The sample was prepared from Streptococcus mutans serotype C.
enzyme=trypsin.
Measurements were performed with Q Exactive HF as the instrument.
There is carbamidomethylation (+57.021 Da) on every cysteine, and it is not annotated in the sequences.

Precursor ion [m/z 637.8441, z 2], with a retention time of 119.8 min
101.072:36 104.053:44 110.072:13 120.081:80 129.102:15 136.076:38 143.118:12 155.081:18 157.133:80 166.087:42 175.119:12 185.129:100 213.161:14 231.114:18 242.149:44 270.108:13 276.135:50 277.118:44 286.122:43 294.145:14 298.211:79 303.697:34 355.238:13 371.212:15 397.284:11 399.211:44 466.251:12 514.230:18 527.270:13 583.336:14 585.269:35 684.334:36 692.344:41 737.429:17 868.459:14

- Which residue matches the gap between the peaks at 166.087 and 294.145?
  The two peaks differ by 128.058; this matches glutamine (Q), residue mass 128.059.

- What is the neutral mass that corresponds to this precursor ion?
  Computed: 1273.674 Da. Method: (m/z − 1.00728) × 2.

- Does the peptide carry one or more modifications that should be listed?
  No modifications to list.

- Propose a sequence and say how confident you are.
  AIIVADPGMLQF, confident

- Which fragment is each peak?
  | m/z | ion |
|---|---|
| 101.072 | immonium Q |
| 104.053 | immonium M |
| 120.081 | immonium F |
| 155.081 | internal-PG |
| 157.133 | a2 |
| 166.087 | y1 |
| 185.129 | b2 |
| 213.161 | internal-IV |
| 242.149 | internal-LQ |
| 270.108 | internal-DPG |
| 276.135 | y2-H2O |
| 277.118 | y2-NH3 |
| 286.122 | internal-PGM |
| 294.145 | y2 |
| 298.211 | b3 |
| 397.284 | b4 |
| 692.344 | y6 |
| 737.429 | b8 |
| 868.459 | b9 |

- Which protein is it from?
  Aldehyde-alcohol dehydrogenase (adhE, A0AAX1K2M4), residues 491 to 502.

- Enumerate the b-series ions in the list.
  b2, b3, b4, b8 and b9.